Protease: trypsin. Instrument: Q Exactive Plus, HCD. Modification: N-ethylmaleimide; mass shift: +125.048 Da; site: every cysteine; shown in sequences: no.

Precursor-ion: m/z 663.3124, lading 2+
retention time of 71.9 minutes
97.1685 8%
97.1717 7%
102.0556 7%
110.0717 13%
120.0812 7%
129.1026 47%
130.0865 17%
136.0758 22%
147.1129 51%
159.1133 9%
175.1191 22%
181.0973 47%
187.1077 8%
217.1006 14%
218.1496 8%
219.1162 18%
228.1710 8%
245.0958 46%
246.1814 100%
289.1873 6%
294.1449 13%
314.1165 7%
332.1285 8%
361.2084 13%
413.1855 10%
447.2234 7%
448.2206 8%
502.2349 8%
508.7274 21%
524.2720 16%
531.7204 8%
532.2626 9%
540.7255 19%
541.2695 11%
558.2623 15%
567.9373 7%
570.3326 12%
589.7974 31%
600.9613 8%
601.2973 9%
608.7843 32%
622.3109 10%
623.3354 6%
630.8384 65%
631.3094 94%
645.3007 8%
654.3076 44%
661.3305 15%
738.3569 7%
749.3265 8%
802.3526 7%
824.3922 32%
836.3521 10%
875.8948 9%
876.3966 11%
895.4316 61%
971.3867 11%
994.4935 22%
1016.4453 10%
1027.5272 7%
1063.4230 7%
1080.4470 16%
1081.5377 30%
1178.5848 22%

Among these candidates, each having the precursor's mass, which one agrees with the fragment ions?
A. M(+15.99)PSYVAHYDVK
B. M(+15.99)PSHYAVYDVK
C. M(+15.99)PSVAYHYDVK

C - M(+15.99)PSVAYHYDVK. Match counts for b and y ions: 15 for A, 15 for B and 19 for C.

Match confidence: near certain
Ions assigned:
- 147.1129: y1
- 246.1814: y2
- 361.2084: y3
- 524.2720: y4
- 661.3305: y5
- 824.3922: y6
- 895.4316: y7
- 448.2206: y7++
- 994.4935: y8
- 1081.5377: y9
- 541.2695: y9++
- 1178.5848: y10
- 589.7974: y10++
- 245.0958: b2
- 332.1285: b3
- 502.2349: b5
- 802.3526: b7
- 1080.4470: b9
- 540.7255: b9++
- 129.1026: y1-H2O
- 130.0865: y1-NH3
- 228.1710: y2-H2O
- 532.2626: y9-H2O++
- 181.0973: b2-CH4SO
- 314.1165: b3-H2O
- 413.1855: b4-H2O
- 601.2973: b6-CH4SO
- 738.3569: b7-CH4SO
- 1016.4453: b9-CH4SO
- 531.7204: b9-H2O++
- 217.1006: a2
- 654.3076: parent-H2O++
- 159.1133: int(SV-CO)
- 187.1077: int(SV)
- 110.0717: imm(H)
- 136.0758: imm(Y)